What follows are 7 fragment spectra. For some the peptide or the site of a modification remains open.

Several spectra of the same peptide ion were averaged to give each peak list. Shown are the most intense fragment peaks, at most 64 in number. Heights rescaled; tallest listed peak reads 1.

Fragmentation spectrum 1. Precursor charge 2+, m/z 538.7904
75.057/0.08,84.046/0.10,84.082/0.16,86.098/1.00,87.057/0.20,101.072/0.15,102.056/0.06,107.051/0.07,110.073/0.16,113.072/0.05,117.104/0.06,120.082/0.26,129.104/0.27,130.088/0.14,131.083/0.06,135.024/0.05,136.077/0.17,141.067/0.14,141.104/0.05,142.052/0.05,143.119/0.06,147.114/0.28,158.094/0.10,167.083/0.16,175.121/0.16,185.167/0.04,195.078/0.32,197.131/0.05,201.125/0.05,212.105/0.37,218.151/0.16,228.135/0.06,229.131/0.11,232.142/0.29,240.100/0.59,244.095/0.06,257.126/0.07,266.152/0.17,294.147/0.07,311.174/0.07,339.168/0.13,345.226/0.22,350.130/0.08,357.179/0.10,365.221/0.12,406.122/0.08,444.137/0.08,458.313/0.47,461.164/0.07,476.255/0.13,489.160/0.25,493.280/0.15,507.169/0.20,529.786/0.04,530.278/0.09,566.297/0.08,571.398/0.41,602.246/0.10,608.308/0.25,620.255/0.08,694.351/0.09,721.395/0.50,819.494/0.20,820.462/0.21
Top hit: (cam)-QAVLDQFAK
Conf.: almost certain, 99%
Formula: C48H77N13O15
Monoisotopic mass: 1075.5662 Da
Matched intensity: 51%
From protein: Probable quinol monooxygenase YgiN (ygiN, P0ADU2)
Organism: Escherichia coli
Peaks accounted for:
75.057/0.08 <?>,84.046/0.10 <immonium Q-NH3>,84.082/0.16 <immonium K-NH3>,86.098/1.00 <immonium L/I>,87.057/0.20 <?>,101.072/0.15 <immonium Q>,102.056/0.06 <?>,107.051/0.07 <?>,110.073/0.16 <?>,113.072/0.05 <?>,117.104/0.06 <?>,120.082/0.26 <immonium F>,129.104/0.27 <y1-H2O>,130.088/0.14 <y1-NH3>,131.083/0.06 <?>,135.024/0.05 <?>,136.077/0.17 <?>,141.067/0.14 <?>,141.104/0.05 <?>,142.052/0.05 <?>,143.119/0.06 <?>,147.114/0.28 <y1>,158.094/0.10 <a1>,167.083/0.16 <?>,175.121/0.16 <?>,185.167/0.04 <?>,195.078/0.32 <?>,197.131/0.05 <?>,201.125/0.05 <y2-NH3>,212.105/0.37 <?>,218.151/0.16 <y2>,228.135/0.06 <?>,229.131/0.11 <a2>,232.142/0.29 <?>,240.100/0.59 <b2-NH3>,244.095/0.06 <DQ internal>,257.126/0.07 <b2>,266.152/0.17 <?>,294.147/0.07 <?>,311.174/0.07 <?>,339.168/0.13 <b3-NH3>,345.226/0.22 <?>,350.130/0.08 <?>,357.179/0.10 <LDQ internal>,365.221/0.12 <y3>,406.122/0.08 <?>,444.137/0.08 <?>,458.313/0.47 <?>,461.164/0.07 <?>,476.255/0.13 <y4-NH3>,489.160/0.25 <?>,493.280/0.15 <y4>,507.169/0.20 <?>,529.786/0.04 <p-H2O++>,530.278/0.09 <p-NH3++>,566.297/0.08 <b5-H2O>,571.398/0.41 <?>,602.246/0.10 <?>,608.308/0.25 <y5>,620.255/0.08 <?>,694.351/0.09 <b6-H2O>,721.395/0.50 <y6>,819.494/0.20 <?>,820.462/0.21 <y7>

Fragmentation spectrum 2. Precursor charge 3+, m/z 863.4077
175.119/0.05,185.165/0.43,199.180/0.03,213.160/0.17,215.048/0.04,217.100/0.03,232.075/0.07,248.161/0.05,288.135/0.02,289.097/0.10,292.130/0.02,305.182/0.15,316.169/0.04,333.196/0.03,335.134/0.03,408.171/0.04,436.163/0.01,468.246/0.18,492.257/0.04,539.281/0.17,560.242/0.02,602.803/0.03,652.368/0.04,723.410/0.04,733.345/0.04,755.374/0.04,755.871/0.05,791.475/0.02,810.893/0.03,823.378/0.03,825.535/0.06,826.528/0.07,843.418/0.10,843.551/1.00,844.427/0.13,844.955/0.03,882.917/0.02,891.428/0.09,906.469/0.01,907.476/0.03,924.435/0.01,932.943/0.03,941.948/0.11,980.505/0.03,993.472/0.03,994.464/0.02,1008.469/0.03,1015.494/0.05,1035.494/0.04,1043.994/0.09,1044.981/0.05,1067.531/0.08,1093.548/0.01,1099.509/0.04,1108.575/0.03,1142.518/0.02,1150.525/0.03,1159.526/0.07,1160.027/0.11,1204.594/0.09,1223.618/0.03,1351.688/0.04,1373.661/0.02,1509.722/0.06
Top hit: VIC(cam)QGFTGSQGTF(deam)HSEQAIAYGTK
Conf.: highly likely, 90%
Formula: C113H170N30O38S
Monoisotopic mass: 2587.2013 Da
Matched intensity: 35%
From protein: Succinate--CoA ligase [ADP-forming] subunit alpha (sucD, P0AGE9)
Organism: Escherichia coli
Peaks accounted for:
175.119/0.05 <?>,185.165/0.43 <a2>,199.180/0.03 <?>,213.160/0.17 <b2>,215.048/0.04 <?>,217.100/0.03 <?>,232.075/0.07 <?>,248.161/0.05 <y2>,288.135/0.02 <?>,289.097/0.10 <?>,292.130/0.02 <AYG internal>,305.182/0.15 <y3>,316.169/0.04 <?>,333.196/0.03 <?>,335.134/0.03 <?>,408.171/0.04 <?>,436.163/0.01 <?>,468.246/0.18 <y4>,492.257/0.04 <?>,539.281/0.17 <y5>,560.242/0.02 <?>,602.803/0.03 <y11++>,652.368/0.04 <y6>,723.410/0.04 <y7>,733.345/0.04 <?>,755.374/0.04 <?>,755.871/0.05 <y14++>,791.475/0.02 <?>,810.893/0.03 <y15-H2O++>,823.378/0.03 <?>,825.535/0.06 <?>,826.528/0.07 <?>,843.418/0.10 <?>,843.551/1.00 <?>,844.427/0.13 <?>,844.955/0.03 <?>,882.917/0.02 <y17-H2O++>,891.428/0.09 <?>,906.469/0.01 <?>,907.476/0.03 <?>,924.435/0.01 <?>,932.943/0.03 <?>,941.948/0.11 <?>,980.505/0.03 <y9>,993.472/0.03 <?>,994.464/0.02 <?>,1008.469/0.03 <?>,1015.494/0.05 <?>,1035.494/0.04 <?>,1043.994/0.09 <?>,1044.981/0.05 <?>,1067.531/0.08 <y10>,1093.548/0.01 <?>,1099.509/0.04 <y21-H2O++>,1108.575/0.03 <?>,1142.518/0.02 <b21++>,1150.525/0.03 <?>,1159.526/0.07 <?>,1160.027/0.11 <?>,1204.594/0.09 <y11>,1223.618/0.03 <?>,1351.688/0.04 <?>,1373.661/0.02 <?>,1509.722/0.06 <?>

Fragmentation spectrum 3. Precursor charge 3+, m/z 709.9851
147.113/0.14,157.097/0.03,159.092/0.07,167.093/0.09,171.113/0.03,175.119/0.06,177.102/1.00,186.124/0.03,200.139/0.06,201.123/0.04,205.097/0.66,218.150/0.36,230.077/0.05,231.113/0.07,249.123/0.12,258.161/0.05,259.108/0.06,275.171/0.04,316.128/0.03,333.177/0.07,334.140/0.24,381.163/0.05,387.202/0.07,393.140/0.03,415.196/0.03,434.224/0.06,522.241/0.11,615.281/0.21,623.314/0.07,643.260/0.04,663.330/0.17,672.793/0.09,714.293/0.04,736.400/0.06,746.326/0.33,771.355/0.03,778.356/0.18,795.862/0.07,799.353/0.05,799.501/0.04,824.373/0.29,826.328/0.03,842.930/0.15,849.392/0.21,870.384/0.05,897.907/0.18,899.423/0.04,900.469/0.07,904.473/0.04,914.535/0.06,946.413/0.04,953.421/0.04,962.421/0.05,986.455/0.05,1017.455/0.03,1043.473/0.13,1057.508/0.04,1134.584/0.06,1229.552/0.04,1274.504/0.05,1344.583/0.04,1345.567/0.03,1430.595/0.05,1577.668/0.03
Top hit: GFEFGVFDW(cm)HANGTATDAK
Conf.: almost certain, 99%
Formula: C97H130N24O31
Monoisotopic mass: 2126.9334 Da
Matched intensity: 64%
From protein: Leu/Ile/Val-binding protein (livJ, P0AD96)
Organism: Escherichia coli
Peaks accounted for:
147.113/0.14 <y1>,157.097/0.03 <GV internal>,159.092/0.07 <immonium W>,167.093/0.09 <y3++>,171.113/0.03 <?>,175.119/0.06 <?>,177.102/1.00 <a2>,186.124/0.03 <?>,200.139/0.06 <y2-H2O>,201.123/0.04 <y2-NH3>,205.097/0.66 <b2>,218.150/0.36 <y2>,230.077/0.05 <?>,231.113/0.07 <?>,249.123/0.12 <?>,258.161/0.05 <?>,259.108/0.06 <?>,275.171/0.04 <?>,316.128/0.03 <b3-H2O>,333.177/0.07 <y3>,334.140/0.24 <b3>,381.163/0.05 <?>,387.202/0.07 <?>,393.140/0.03 <?>,415.196/0.03 <?>,434.224/0.06 <y4>,522.241/0.11 <?>,615.281/0.21 <y11++>,623.314/0.07 <?>,643.260/0.04 <?>,663.330/0.17 <y7>,672.793/0.09 <y12++>,714.293/0.04 <?>,736.400/0.06 <?>,746.326/0.33 <y13++>,771.355/0.03 <?>,778.356/0.18 <?>,795.862/0.07 <y14++>,799.353/0.05 <?>,799.501/0.04 <?>,824.373/0.29 <y15++>,826.328/0.03 <?>,842.930/0.15 <?>,849.392/0.21 <?>,870.384/0.05 <?>,897.907/0.18 <y16++>,899.423/0.04 <?>,900.469/0.07 <?>,904.473/0.04 <?>,914.535/0.06 <?>,946.413/0.04 <?>,953.421/0.04 <y17-H2O++>,962.421/0.05 <y17++>,986.455/0.05 <?>,1017.455/0.03 <?>,1043.473/0.13 <?>,1057.508/0.04 <?>,1134.584/0.06 <?>,1229.552/0.04 <y11>,1274.504/0.05 <?>,1344.583/0.04 <y12>,1345.567/0.03 <y12 iso1>,1430.595/0.05 <?>,1577.668/0.03 <?>

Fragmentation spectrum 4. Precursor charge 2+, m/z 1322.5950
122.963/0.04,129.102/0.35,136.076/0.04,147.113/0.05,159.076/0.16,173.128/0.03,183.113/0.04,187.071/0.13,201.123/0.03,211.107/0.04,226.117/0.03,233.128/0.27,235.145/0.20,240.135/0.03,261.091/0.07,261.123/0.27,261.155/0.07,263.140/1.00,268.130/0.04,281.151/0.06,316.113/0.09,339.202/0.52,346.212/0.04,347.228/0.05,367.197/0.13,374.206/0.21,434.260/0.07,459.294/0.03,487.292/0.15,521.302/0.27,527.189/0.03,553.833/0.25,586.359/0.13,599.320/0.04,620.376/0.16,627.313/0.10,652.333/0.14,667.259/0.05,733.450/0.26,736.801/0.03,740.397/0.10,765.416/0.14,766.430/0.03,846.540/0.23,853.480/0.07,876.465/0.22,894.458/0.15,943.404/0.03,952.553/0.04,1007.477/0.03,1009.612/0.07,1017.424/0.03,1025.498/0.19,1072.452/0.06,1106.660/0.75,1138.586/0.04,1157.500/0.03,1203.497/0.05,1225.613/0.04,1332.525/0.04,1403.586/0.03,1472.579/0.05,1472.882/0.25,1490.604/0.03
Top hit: DAEYDLVHEMEASLM(ox)ELMSSSLK
Conf.: about even, 55%
Alternatives: DAEYDLVHEM(ox)EASLMELMSSSLK [about even, 45%]
From protein: Polyphosphate kinase (ppk, P0A7B1)
Organism: Escherichia coli
Peaks accounted for (top candidate):
122.963/0.04 <?>,129.102/0.35 <y1-H2O>,136.076/0.04 <immonium Y>,147.113/0.05 <y1>,159.076/0.16 <a2>,173.128/0.03 <?>,183.113/0.04 <?>,187.071/0.13 <b2>,201.123/0.03 <?>,211.107/0.04 <?>,226.117/0.03 <?>,233.128/0.27 <?>,235.145/0.20 <?>,240.135/0.03 <?>,261.091/0.07 <?>,261.123/0.27 <?>,261.155/0.07 <?>,263.140/1.00 <?>,268.130/0.04 <?>,281.151/0.06 <?>,316.113/0.09 <b3>,339.202/0.52 <?>,346.212/0.04 <?>,347.228/0.05 <y3>,367.197/0.13 <?>,374.206/0.21 <?>,434.260/0.07 <y4>,459.294/0.03 <?>,487.292/0.15 <?>,521.302/0.27 <?>,527.189/0.03 <HEME internal>,553.833/0.25 <?>,586.359/0.13 <?>,599.320/0.04 <?>,620.376/0.16 <?>,627.313/0.10 <?>,652.333/0.14 <y6>,667.259/0.05 <?>,733.450/0.26 <?>,736.801/0.03 <b13-H2O++>,740.397/0.10 <?>,765.416/0.14 <y7>,766.430/0.03 <y7 iso1>,846.540/0.23 <?>,853.480/0.07 <?>,876.465/0.22 <?>,894.458/0.15 <y8>,943.404/0.03 <?>,952.553/0.04 <?>,1007.477/0.03 <?>,1009.612/0.07 <?>,1017.424/0.03 <?>,1025.498/0.19 <?>,1072.452/0.06 <b9>,1106.660/0.75 <?>,1138.586/0.04 <?>,1157.500/0.03 <?>,1203.497/0.05 <b10>,1225.613/0.04 <?>,1332.525/0.04 <?>,1403.586/0.03 <b12>,1472.579/0.05 <?>,1472.882/0.25 <?>,1490.604/0.03 <b13>

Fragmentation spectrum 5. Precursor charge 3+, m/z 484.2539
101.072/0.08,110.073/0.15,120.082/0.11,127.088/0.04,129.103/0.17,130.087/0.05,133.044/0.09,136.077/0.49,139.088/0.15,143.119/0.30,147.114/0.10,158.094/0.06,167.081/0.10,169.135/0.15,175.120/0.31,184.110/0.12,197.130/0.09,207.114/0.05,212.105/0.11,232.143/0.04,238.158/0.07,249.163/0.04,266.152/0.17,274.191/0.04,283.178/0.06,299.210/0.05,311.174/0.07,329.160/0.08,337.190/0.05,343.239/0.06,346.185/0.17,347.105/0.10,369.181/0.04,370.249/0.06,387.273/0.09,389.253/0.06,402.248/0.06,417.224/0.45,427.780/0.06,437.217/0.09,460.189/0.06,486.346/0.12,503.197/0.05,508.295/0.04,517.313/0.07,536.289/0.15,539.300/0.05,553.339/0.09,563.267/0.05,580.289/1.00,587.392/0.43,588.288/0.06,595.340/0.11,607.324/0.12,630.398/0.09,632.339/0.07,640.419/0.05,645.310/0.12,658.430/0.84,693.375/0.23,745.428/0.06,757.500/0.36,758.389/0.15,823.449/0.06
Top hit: (cam)-LKADC(cam)LLYANGR
Conf.: more likely than not, 75%
Alternatives: LK(cam)ADC(cam)LLYANGR [less likely, 25%]
From protein: Soluble pyridine nucleotide transhydrogenase (sthA, P27306)
Organism: Escherichia coli
Peaks accounted for (top candidate):
101.072/0.08 <?>,110.073/0.15 <?>,120.082/0.11 <?>,127.088/0.04 <?>,129.103/0.17 <?>,130.087/0.05 <?>,133.044/0.09 <immonium C(cam)>,136.077/0.49 <immonium Y>,139.088/0.15 <?>,143.119/0.30 <a1>,147.114/0.10 <?>,158.094/0.06 <y1-NH3>,167.081/0.10 <?>,169.135/0.15 <?>,175.120/0.31 <y1>,184.110/0.12 <?>,197.130/0.09 <?>,207.114/0.05 <?>,212.105/0.11 <?>,232.143/0.04 <y2>,238.158/0.07 <?>,249.163/0.04 <?>,266.152/0.17 <?>,274.191/0.04 <?>,283.178/0.06 <?>,299.210/0.05 <b2>,311.174/0.07 <?>,329.160/0.08 <y3-NH3>,337.190/0.05 <?>,343.239/0.06 <?>,346.185/0.17 <y3>,347.105/0.10 <ADC(cam) internal>,369.181/0.04 <?>,370.249/0.06 <b3>,387.273/0.09 <?>,389.253/0.06 <?>,402.248/0.06 <?>,417.224/0.45 <y4>,427.780/0.06 <?>,437.217/0.09 <?>,460.189/0.06 <ADC(cam)L internal>,486.346/0.12 <?>,503.197/0.05 <?>,508.295/0.04 <?>,517.313/0.07 <?>,536.289/0.15 <?>,539.300/0.05 <?>,553.339/0.09 <?>,563.267/0.05 <y5-NH3>,580.289/1.00 <y5>,587.392/0.43 <?>,588.288/0.06 <?>,595.340/0.11 <?>,607.324/0.12 <?>,630.398/0.09 <?>,632.339/0.07 <?>,640.419/0.05 <?>,645.310/0.12 <b5>,658.430/0.84 <?>,693.375/0.23 <y6>,745.428/0.06 <?>,757.500/0.36 <?>,758.389/0.15 <b6>,823.449/0.06 <?>

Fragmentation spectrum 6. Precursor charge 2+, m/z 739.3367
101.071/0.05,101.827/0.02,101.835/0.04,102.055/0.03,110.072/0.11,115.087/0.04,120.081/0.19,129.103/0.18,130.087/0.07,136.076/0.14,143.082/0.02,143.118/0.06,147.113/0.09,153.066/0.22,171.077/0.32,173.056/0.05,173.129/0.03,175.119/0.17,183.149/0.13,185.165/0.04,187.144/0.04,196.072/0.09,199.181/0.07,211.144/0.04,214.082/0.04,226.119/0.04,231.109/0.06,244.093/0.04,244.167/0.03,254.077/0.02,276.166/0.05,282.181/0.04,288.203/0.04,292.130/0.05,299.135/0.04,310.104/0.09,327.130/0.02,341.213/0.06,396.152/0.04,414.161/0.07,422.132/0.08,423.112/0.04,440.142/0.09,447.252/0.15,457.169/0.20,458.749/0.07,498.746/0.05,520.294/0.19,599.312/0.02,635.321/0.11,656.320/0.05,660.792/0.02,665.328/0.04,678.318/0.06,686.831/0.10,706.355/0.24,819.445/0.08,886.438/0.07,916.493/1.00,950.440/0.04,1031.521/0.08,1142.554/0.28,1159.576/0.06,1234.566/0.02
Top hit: (succ)-SMQDPIADMLTR
Conf.: almost certain, 99%
Formula: C60H100N16O23S2
Monoisotopic mass: 1476.6589 Da
Matched intensity: 40%
From protein: Small ribosomal subunit protein uS8 (rpsH, P0A7W7)
Organism: Escherichia coli
Peaks accounted for:
101.071/0.05 <immonium Q>,101.827/0.02 <?>,101.835/0.04 <?>,102.055/0.03 <?>,110.072/0.11 <?>,115.087/0.04 <?>,120.081/0.19 <?>,129.103/0.18 <?>,130.087/0.07 <?>,136.076/0.14 <?>,143.082/0.02 <?>,143.118/0.06 <?>,147.113/0.09 <?>,153.066/0.22 <?>,171.077/0.32 <?>,173.056/0.05 <?>,173.129/0.03 <?>,175.119/0.17 <y1>,183.149/0.13 <?>,185.165/0.04 <?>,187.144/0.04 <?>,196.072/0.09 <?>,199.181/0.07 <?>,211.144/0.04 <?>,214.082/0.04 <?>,226.119/0.04 <?>,231.109/0.06 <?>,244.093/0.04 <?>,244.167/0.03 <?>,254.077/0.02 <?>,276.166/0.05 <y2>,282.181/0.04 <PIA internal>,288.203/0.04 <?>,292.130/0.05 <?>,299.135/0.04 <?>,310.104/0.09 <?>,327.130/0.02 <?>,341.213/0.06 <?>,396.152/0.04 <?>,414.161/0.07 <?>,422.132/0.08 <?>,423.112/0.04 <?>,440.142/0.09 <?>,447.252/0.15 <?>,457.169/0.20 <?>,458.749/0.07 <y8++>,498.746/0.05 <?>,520.294/0.19 <y4>,599.312/0.02 <?>,635.321/0.11 <y5>,656.320/0.05 <?>,660.792/0.02 <?>,665.328/0.04 <?>,678.318/0.06 <?>,686.831/0.10 <?>,706.355/0.24 <y6>,819.445/0.08 <y7>,886.438/0.07 <?>,916.493/1.00 <y8>,950.440/0.04 <?>,1031.521/0.08 <y9>,1142.554/0.28 <y10-NH3>,1159.576/0.06 <y10>,1234.566/0.02 <?>

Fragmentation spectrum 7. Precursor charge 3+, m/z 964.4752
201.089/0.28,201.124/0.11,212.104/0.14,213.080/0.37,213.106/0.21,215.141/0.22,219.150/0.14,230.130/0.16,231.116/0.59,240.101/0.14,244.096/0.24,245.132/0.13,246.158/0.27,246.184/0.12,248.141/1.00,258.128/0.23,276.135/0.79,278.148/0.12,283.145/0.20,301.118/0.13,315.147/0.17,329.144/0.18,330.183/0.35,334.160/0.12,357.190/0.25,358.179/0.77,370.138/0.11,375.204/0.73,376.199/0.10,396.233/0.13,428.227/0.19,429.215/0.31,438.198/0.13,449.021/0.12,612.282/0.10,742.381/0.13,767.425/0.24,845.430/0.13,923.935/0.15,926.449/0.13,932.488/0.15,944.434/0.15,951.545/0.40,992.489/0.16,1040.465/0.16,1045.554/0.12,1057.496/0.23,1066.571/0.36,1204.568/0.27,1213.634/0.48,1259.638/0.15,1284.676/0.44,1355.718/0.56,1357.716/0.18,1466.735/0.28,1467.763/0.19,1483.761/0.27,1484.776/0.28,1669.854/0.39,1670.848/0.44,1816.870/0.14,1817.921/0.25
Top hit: QFVAEQGDSLFWQAAFDALH(cam)AQQVK
Conf.: almost certain, 99%
Formula: C132H191N35O39
Monoisotopic mass: 2890.4038 Da
Matched intensity: 65%
From protein: 4-alpha-glucanotransferase (malQ, P15977)
Organism: Escherichia coli
Peaks accounted for:
201.089/0.28 <AE internal>,201.124/0.11 <SL internal>,212.104/0.14 <?>,213.080/0.37 <?>,213.106/0.21 <?>,215.141/0.22 <?>,219.150/0.14 <?>,230.130/0.16 <?>,231.116/0.59 <?>,240.101/0.14 <?>,244.096/0.24 <?>,245.132/0.13 <?>,246.158/0.27 <?>,246.184/0.12 <y2>,248.141/1.00 <a2>,258.128/0.23 <b2-H2O>,276.135/0.79 <b2>,278.148/0.12 <?>,283.145/0.20 <?>,301.118/0.13 <QGD internal>,315.147/0.17 <WQ internal>,329.144/0.18 <AEQ internal>,330.183/0.35 <?>,334.160/0.12 <FW internal>,357.190/0.25 <b3-H2O>,358.179/0.77 <b3-NH3>,370.138/0.11 <?>,375.204/0.73 <b3>,376.199/0.10 <?>,396.233/0.13 <?>,428.227/0.19 <b4-H2O>,429.215/0.31 <b4-NH3>,438.198/0.13 <?>,449.021/0.12 <?>,612.282/0.10 <?>,742.381/0.13 <y13++>,767.425/0.24 <y6>,845.430/0.13 <?>,923.935/0.15 <?>,926.449/0.13 <?>,932.488/0.15 <?>,944.434/0.15 <b9-H2O>,951.545/0.40 <y8>,992.489/0.16 <?>,1040.465/0.16 <?>,1045.554/0.12 <?>,1057.496/0.23 <b10-H2O>,1066.571/0.36 <y9>,1204.568/0.27 <b11-H2O>,1213.634/0.48 <y10>,1259.638/0.15 <?>,1284.676/0.44 <y11>,1355.718/0.56 <y12>,1357.716/0.18 <?>,1466.735/0.28 <y13-NH3>,1467.763/0.19 <y13-NH3 iso1>,1483.761/0.27 <y13>,1484.776/0.28 <y13 iso1>,1669.854/0.39 <y14>,1670.848/0.44 <y14 iso1>,1816.870/0.14 <?>,1817.921/0.25 <?>

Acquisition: The origin of the sample is Escherichia coli. Method used for fragmentation: HCD.